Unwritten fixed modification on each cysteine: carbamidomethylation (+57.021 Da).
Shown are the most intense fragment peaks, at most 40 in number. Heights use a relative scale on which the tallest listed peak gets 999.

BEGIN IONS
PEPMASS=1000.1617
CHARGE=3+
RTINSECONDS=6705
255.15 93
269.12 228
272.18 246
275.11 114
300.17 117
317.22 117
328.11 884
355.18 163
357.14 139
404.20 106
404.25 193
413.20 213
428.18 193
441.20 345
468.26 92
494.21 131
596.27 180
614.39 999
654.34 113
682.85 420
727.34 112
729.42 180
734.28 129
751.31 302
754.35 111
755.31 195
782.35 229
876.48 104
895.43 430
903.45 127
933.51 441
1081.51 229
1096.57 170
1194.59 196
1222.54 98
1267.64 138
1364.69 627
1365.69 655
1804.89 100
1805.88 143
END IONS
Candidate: WLPGSDAPAWLPDDLPGNYGFDPLSLGK
Chance of being right: 99%
Formula: C141H200N32O41
Monoisotopic mass: 2997.4549 Da
Mass error: +2.8 ppm
Explained intensity: 80%
Cleavages seen: 14 of 27
Precursor neutral mass: 2997.463 Da
Order not fixed by the main ion series: W1-L2, P3-A7, P8-A9, P12-L15, G17-N18, P23-L24, L26-K28
Peak assignments: {"269.12": "internal-PGN", "272.18": "a2", "300.17": "b2", "317.22": "y3", "328.11": "internal-PDD", "355.18": "internal-PAW", "357.14": "internal-PGSD", "404.25": "y4", "413.20": "internal-DPLS", "428.18": "internal-PGSDA", "441.20": "internal-LPDD", "468.26": "internal-PAWL", "614.39": "y6", "682.85": "y13++", "727.34": "b7", "729.42": "y7", "876.48": "y8", "895.43": "b9", "933.51": "y9", "1081.51": "b10", "1096.57": "y10", "1194.59": "b11", "1267.64": "y12", "1364.69": "y13", "1365.69": "y13 13C", "1804.89": "y17", "1805.88": "y17 13C"}

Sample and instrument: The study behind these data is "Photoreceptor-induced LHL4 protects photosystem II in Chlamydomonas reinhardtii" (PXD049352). The biological source of the sample is Chlamydomonas reinhardtii. The digestion used trypsin. MS used: Orbitrap Exploris 480.